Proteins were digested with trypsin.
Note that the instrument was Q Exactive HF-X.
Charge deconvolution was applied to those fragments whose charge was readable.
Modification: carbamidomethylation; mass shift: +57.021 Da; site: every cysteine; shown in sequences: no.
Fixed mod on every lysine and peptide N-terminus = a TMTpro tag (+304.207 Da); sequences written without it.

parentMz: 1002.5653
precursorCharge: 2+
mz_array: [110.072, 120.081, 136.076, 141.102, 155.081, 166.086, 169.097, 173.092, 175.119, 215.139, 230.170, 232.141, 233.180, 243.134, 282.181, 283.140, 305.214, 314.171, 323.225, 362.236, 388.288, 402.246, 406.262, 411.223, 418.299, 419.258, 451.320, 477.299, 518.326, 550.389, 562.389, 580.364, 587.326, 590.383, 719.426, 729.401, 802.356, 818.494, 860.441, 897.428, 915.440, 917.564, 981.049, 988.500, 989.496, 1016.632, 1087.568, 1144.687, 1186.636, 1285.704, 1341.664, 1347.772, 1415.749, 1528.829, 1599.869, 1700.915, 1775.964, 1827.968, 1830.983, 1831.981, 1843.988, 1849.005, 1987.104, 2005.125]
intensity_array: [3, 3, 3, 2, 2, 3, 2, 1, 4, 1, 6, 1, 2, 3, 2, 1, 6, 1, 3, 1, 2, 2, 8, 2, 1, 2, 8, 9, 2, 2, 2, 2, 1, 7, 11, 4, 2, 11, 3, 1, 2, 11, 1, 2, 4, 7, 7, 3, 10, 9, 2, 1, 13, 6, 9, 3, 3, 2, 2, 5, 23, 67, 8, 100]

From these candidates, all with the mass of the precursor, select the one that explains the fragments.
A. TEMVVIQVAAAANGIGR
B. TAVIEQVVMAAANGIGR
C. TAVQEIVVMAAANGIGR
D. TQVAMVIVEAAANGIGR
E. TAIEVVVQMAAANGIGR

E = TAIEVVVQMAAANGIGR.

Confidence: 0.99
Assigned peaks:
175.119: y1
232.141: y2
305.214: tag ion
314.171: internal AIE
402.246: y4
406.262: b1
477.299: b2
562.389: a3
587.326: y6
590.383: b3
719.426: b4
729.401: y8
818.494: b5
860.441: y9
917.564: b6
988.500: y10
1016.632: b7
1087.568: y11
1144.687: b8
1186.636: y12
1285.704: y13